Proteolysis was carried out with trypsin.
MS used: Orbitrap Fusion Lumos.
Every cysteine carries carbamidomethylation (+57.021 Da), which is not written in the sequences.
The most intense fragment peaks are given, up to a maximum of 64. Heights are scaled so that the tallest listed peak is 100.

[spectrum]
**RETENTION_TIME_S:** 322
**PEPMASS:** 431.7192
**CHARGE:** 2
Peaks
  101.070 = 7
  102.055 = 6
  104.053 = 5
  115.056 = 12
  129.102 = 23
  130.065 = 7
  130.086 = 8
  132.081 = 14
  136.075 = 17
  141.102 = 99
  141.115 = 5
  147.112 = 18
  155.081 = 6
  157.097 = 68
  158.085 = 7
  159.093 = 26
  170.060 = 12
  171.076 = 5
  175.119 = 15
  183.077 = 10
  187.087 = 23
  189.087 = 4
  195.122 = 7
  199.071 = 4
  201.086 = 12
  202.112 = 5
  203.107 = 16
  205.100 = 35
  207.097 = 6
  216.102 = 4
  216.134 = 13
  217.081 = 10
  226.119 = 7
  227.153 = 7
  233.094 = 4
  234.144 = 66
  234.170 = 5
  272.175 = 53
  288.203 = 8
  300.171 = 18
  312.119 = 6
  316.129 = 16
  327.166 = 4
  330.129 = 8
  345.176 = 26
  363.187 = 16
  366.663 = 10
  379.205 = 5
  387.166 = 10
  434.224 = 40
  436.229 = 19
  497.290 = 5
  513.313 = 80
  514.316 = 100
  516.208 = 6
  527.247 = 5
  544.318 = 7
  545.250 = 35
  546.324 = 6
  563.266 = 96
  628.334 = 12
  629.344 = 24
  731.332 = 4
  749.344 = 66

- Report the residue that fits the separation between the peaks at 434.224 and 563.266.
  The spacing comes out at 129.042. That corresponds to glutamate (E), residue mass 129.043.

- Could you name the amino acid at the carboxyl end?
  K, that is, lysine.

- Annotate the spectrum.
  147.11 is y1+ +K | 234.14 is y2+ +S | 363.19 is y3+ +E | 434.22 is y4+ +A | 563.27 is y5+ +E | 749.34 is y6+ +W | 300.17 is b2+ +LW | 129.10 is y1-H2O+ | 130.09 is y1-NH3+ | 216.13 is y2-H2O+ | 345.18 is y3-H2O+ | 545.25 is y5-H2O+ | 731.33 is y6-H2O+ | 366.66 is y6-NH3++ | 272.18 is a2+ | 312.12 is internal EAE-H2O | 330.13 is internal EAE | 387.17 is internal WEA | 516.21 is internal WEAE | 102.06 is imm. E | 159.09 is imm. W

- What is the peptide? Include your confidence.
    LWEAESK [99%]

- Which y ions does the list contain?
  y1, y2, y3, y4, y5 and y6.

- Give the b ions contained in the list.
  b2.

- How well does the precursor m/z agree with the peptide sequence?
  The calculated m/z equals 431.7189; accordingly, the error equals +0.7 ppm.